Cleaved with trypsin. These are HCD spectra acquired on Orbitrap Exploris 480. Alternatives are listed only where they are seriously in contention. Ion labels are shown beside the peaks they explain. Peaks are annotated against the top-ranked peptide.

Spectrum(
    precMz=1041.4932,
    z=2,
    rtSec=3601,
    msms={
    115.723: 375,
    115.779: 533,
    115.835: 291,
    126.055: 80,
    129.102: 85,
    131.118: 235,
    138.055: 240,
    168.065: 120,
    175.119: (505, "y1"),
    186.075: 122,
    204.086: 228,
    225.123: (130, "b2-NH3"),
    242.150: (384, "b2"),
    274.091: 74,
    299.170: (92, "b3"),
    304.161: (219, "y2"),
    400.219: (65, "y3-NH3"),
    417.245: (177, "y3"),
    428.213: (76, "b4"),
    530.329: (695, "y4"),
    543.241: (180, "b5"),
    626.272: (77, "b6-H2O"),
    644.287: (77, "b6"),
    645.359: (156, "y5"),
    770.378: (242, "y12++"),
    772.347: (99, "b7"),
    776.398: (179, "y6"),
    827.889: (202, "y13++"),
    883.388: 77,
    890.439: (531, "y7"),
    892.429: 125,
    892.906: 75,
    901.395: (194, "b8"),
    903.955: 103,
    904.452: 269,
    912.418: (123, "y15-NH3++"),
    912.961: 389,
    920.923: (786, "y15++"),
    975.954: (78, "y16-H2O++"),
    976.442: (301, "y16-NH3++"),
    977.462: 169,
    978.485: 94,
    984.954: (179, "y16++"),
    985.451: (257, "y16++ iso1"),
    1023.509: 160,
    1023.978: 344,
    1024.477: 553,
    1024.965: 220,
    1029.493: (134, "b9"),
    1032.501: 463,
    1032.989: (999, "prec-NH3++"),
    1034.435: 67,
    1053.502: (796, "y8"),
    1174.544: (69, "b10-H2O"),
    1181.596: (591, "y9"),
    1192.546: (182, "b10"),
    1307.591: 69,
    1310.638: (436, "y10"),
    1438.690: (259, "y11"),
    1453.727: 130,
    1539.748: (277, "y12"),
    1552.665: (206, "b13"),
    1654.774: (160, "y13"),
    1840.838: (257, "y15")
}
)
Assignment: LQGEDTQEKYNMDLIER [almost certain]
Formula: C87H140N24O33S
Calculated monoisotopic mass: 2080.9735 Da
Bonds covered: 16 of 16
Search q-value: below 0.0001
Order taken from the database: none